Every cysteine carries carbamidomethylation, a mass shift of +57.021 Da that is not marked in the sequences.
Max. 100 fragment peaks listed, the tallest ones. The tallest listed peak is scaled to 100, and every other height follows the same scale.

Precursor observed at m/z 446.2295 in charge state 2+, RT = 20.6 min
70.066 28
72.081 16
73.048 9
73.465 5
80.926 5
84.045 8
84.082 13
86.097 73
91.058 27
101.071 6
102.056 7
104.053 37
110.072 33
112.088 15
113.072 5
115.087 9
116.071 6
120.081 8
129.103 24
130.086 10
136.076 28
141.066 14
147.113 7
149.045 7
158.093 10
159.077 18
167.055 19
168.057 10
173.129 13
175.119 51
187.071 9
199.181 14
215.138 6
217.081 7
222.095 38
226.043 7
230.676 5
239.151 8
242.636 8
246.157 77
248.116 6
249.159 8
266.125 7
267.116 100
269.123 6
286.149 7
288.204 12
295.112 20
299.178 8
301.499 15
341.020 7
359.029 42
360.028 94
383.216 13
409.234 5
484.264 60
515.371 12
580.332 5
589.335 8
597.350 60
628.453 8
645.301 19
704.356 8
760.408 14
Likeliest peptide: MYITHAR
Confidence: 95%
Mods: none
Precursor error: +1.3 ppm
Bond coverage: 6 of 6
Species: Streptomyces peucetius
Precursor neutral mass: 890.444 Da
Peak annotations:
86.097 imm(L/I)
104.053 imm(M)
110.072 imm(H)
112.088 imm(R-NH3)
136.076 imm(Y)
158.093 y_1-NH3
175.119 y_1
215.138 IT internal
242.636 y_4++
246.157 y_2
267.116 a_2
295.112 b_2
299.178 y_5++
383.216 y_3
484.264 y_4
597.350 y_5
760.408 y_6

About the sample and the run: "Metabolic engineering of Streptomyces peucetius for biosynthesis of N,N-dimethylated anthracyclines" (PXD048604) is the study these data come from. The sample was sourced from Streptomyces peucetius subsp. caesius. The digest was prepared with trypsin. The peptide ions were fragmented by HCD; the mass spectrometer was Q Exactive HF.